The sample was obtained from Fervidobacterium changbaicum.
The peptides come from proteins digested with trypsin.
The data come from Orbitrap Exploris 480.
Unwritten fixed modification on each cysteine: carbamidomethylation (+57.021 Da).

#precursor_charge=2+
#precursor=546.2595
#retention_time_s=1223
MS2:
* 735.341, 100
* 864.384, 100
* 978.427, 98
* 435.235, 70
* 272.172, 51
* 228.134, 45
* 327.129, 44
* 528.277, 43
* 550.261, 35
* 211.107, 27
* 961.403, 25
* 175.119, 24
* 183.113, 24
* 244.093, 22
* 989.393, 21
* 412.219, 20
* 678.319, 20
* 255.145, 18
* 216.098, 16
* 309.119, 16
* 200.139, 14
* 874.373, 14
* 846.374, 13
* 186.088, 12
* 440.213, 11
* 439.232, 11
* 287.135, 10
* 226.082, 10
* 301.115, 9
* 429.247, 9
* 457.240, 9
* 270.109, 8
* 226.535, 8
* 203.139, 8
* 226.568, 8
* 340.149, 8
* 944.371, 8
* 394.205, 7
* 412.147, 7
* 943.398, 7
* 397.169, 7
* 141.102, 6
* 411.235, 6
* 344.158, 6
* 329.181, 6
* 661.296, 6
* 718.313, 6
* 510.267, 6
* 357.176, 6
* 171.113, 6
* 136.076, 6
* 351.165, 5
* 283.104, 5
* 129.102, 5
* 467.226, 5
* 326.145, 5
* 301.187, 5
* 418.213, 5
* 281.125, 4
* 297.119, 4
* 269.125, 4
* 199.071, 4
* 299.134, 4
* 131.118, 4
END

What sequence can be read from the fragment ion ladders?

Given a precursor m/z of 546.2595 and a charge of 2+, the neutral mass equals 1090.504 Da.

y ions read from the C-terminal end; the starting point is water plus a proton (19.018):
y1 175.119: +156.101 = R
y2 272.172: +97.053 = P
y3 435.235: +163.063 = Y
y4 550.261: +115.026 = D
y5 678.319: +128.058 = Q
y6 735.341: +57.022 = G
y7 864.384: +129.043 = E
y8 978.427: +114.043 = N
Whole peptide (MH+) minus the last y ion: 113.08 = L/I

Here is the b series, read from the N-terminus and starting from a proton (1.007):
b2 228.134: +227.127 = a gap (could be A + R, or L/I + N, or Q + V, in either order)
b3 357.176: +129.042 = E

matched_peptide = INEGQDYPR; calculated_mass = 1090.504 Da. Note that the steps do not separate L from I.

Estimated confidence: 99%
Annotated peaks: y6 = 735.341, y7 = 864.384, y8 = 978.427, y3 = 435.235, y2 = 272.172, b2 = 228.134, y4 = 550.261, b2-NH3 = 211.107, y8-NH3 = 961.403, y1 = 175.119, int(NE) = 244.093, y5 = 678.319, y2-NH3 = 255.145, int(NE-CO) = 216.098, a2 = 200.139, y7-H2O = 846.374, int(GQ) = 186.088, int(NE-H2O) = 226.082, int(NEG) = 301.115, b3-NH3 = 340.149, b4-NH3 = 397.169, a3 = 329.181, y5-NH3 = 661.296, y6-NH3 = 718.313, b3 = 357.176, Y immonium = 136.076, int(NEG-H2O) = 283.104